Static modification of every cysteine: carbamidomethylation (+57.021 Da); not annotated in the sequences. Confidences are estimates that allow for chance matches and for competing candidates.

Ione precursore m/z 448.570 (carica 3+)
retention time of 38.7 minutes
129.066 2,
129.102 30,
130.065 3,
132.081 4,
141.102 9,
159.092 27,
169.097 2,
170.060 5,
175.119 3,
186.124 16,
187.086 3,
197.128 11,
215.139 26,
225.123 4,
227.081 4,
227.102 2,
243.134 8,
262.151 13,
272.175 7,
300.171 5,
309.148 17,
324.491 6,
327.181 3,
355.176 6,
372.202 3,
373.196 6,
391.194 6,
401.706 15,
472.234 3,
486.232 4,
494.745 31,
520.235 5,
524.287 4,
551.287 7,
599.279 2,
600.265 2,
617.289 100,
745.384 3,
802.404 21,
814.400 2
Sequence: ELLWGKPEESR
Match confidence: firm
From protein: Thyroid peroxidase (TPO, P07202) | Location: 28-38 | Organism: Homo sapiens
Annotation:
129.066 2 [unassigned],
129.102 30 [unassigned],
130.065 3 [unassigned],
132.081 4 [unassigned],
141.102 9 [unassigned],
159.092 27 [W immonium],
169.097 2 [unassigned],
170.060 5 [unassigned],
175.119 3 [y1],
186.124 16 [int GK],
187.086 3 [unassigned],
197.128 11 [unassigned],
215.139 26 [a2],
225.123 4 [b2-H2O],
227.081 4 [unassigned],
227.102 2 [int PE],
243.134 8 [b2],
262.151 13 [y2],
272.175 7 [int LW-CO],
300.171 5 [int LW],
309.148 17 [y5++],
324.491 6 [unassigned],
327.181 3 [unassigned],
355.176 6 [unassigned],
372.202 3 [int WGK],
373.196 6 [y6++],
391.194 6 [y3],
401.706 15 [y7++],
472.234 3 [unassigned],
486.232 4 [y8-NH3++],
494.745 31 [y8++],
520.235 5 [y4],
524.287 4 [b4-H2O],
551.287 7 [y9++],
599.279 2 [y5-H2O],
600.265 2 [y5-NH3],
617.289 100 [y5],
745.384 3 [y6],
802.404 21 [y7],
814.400 2 [unassigned]

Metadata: The sample under study is from Homo sapiens. Digestion enzyme: trypsin. Fragmentation was carried out by HCD.